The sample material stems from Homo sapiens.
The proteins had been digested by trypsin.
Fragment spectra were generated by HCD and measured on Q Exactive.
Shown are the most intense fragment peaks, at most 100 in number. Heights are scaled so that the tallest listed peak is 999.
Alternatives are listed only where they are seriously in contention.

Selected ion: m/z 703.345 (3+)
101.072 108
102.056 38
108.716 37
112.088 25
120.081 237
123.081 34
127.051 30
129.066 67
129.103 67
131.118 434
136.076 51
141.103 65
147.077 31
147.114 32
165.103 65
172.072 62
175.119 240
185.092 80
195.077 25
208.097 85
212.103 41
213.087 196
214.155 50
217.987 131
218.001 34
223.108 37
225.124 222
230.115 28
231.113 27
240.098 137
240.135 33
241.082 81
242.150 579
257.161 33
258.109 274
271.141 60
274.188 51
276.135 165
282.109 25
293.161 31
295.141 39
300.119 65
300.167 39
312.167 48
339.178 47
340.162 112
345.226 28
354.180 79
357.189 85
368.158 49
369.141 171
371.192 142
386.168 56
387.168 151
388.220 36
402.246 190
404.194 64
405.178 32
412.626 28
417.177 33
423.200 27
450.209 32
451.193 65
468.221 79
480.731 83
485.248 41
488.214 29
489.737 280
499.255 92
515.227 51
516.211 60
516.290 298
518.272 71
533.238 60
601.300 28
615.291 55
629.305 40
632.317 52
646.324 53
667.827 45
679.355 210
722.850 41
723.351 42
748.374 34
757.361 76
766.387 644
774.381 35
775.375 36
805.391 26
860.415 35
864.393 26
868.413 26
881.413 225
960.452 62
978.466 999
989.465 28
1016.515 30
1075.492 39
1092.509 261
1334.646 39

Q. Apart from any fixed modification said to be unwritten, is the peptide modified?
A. Yes. The peptide carries the following: a diglycine remnant of ubiquitin on K7.

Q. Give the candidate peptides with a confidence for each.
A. IQEQFQK(+114.04)NPDSYNGAVR (99%)

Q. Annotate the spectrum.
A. imm(Q) = 101.072 | imm(E) = 102.056 | imm(R-NH3) = 112.088 | imm(F) = 120.081 | internal GA = 129.066 | imm(Y) = 136.076 | internal NG = 172.072 | y1 = 175.119 | internal PD-CO = 185.092 | internal NP = 212.103 | internal PD = 213.087 | a2 = 214.155 | b2-NH3 = 225.124 | internal QE-CO = 230.115 | internal QE-H2O = 240.098 | b2 = 242.150 | y2-NH3 = 257.161 | internal QE = 258.109 | y2 = 274.188 | internal QF = 276.135 | internal PDS-H2O = 282.109 | internal PDS = 300.119 | y3 = 345.226 | internal K(+114.04)N = 357.189 | internal QEQ-H2O = 368.158 | b3 = 371.192 | internal QEQ = 386.168 | internal EQF-H2O = 387.168 | y4 = 402.246 | internal QFQ = 404.194 | internal EQF = 405.178 | y9-H2O++ = 480.731 | internal QK(+114.04)N = 485.248 | y9++ = 489.737 | b4 = 499.255 | y5 = 516.290 | internal FQK(+114.04) = 518.272 | internal QEQF = 533.238 | internal FQK(+114.04)N = 632.317 | b5 = 646.324 | y11++ = 667.827 | y6 = 679.355 | y12-H2O++ = 722.850 | y12-H2O++ isotope = 723.351 | y7-H2O = 748.374 | y7 = 766.387 | b6 = 774.381 | y13++ = 805.391 | y14-H2O++ = 860.415 | y8-NH3 = 864.393 | y8 = 881.413 | y9-H2O = 960.452 | y9 = 978.466 | y16-NH3++ = 989.465 | b7 = 1016.515 | y10-NH3 = 1075.492 | y10 = 1092.509 | y11 = 1334.646

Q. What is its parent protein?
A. NudC domain-containing protein 3 (NUDCD3, Q8IVD9), residues 171 to 187.

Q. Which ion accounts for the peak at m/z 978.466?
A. Identity of m/z 978.466: y9 - the last 9 residues (PDSYNGAVR), charge 1+.